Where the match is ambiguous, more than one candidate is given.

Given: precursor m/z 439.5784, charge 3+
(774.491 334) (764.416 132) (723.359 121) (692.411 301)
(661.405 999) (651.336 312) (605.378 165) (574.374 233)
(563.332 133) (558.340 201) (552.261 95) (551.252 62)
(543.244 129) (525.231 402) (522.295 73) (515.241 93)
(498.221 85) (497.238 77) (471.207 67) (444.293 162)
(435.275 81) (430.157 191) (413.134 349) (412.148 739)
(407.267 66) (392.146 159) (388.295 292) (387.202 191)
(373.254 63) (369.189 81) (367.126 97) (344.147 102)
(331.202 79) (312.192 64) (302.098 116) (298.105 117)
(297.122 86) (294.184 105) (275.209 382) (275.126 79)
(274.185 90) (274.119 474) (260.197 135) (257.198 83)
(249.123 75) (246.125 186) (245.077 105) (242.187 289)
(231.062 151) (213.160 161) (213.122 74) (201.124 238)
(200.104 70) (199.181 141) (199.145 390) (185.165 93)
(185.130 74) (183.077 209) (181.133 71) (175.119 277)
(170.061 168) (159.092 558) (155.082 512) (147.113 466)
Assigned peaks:
147.11	y1 +K
275.21	y2 +K
388.30	y3 +L
574.37	y4 +W
661.41	y5 +S
331.20	y5(2+)
774.49	y6 +I
444.29	y7(2+) +I
200.10	b2 +QA
430.16	b4 +DD
543.24	b5 +I
257.20	y2-H2O
183.08	b2-NH3
297.12	b3-H2O
298.11	b3-NH3
412.15	b4-H2O
413.13	b4-NH3
525.23	b5-H2O
201.12	internal-IS
231.06	internal-DD
242.19	internal-LK
246.13	internal-SW-CO
274.12	internal-SW
302.10	internal-ADD
344.15	internal-DDI
387.20	internal-ISW
159.09	imm W
First choice: QADDIISWLKK (99%)
Calculated monoisotopic mass: 1315.7136 Da; Mass error: -0.2 ppm; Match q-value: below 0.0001; Taxon: Bombyx mori; Order not fixed by the main ion series: Q1-A2

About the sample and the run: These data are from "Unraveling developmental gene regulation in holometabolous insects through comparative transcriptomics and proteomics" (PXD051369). The sample was obtained from Bombyx mori. The proteins underwent trypsin digestion. Tandem mass spectra were obtained on Orbitrap Exploris 480 by means of HCD fragmentation.